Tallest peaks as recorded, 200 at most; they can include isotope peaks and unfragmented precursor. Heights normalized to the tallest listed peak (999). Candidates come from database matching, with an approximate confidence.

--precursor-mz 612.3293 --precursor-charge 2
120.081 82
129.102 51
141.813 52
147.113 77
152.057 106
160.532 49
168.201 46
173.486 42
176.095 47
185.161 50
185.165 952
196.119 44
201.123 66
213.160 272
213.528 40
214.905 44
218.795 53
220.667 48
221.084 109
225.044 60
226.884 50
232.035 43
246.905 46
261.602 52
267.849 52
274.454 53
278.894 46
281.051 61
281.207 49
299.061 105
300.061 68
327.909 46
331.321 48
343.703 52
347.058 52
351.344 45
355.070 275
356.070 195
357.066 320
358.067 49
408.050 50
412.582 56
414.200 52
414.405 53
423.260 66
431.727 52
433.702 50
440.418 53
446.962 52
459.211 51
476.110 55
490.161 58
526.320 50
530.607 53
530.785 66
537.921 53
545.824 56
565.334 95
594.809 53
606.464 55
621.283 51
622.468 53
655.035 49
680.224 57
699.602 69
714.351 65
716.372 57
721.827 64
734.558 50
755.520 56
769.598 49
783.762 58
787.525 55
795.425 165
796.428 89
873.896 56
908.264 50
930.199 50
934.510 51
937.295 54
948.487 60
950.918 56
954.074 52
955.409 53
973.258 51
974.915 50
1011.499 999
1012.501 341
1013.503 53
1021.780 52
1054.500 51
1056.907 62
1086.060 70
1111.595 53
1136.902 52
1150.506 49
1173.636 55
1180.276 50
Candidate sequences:
1. VISETEAAYLK (confident)
Mods: none
Elemental formula: C55H90N12O19
Theoretical neutral mass: 1222.6445 Da
Error: -0.4 ppm
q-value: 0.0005
Protein match: Microtubule nucleation factor SSNA1 (SSNA1, Q9XF62)
Fragment matches:
| m/z | ion |
|---|---|
| 147.11 | y1 |
| 423.26 | y3 |
| 565.33 | y5 |
| 795.43 | y7 |
| 1011.50 | y9 |
| 213.16 | b2 |
| 129.10 | y1-H2O |
| 185.17 | a2 |
| 796.43 | y7 13C |
| 1012.50 | y9 13C |
| 1013.50 | y9 13C2 |

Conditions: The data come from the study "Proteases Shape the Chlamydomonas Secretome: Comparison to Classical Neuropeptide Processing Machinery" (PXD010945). Source organism: Chlamydomonas reinhardtii. Sample details: material: soluble secretome of mating gametes; extract: SDS-PAGE gel slice, tryptic digest. Digested with trypsin. Instrument = Orbitrap Fusion.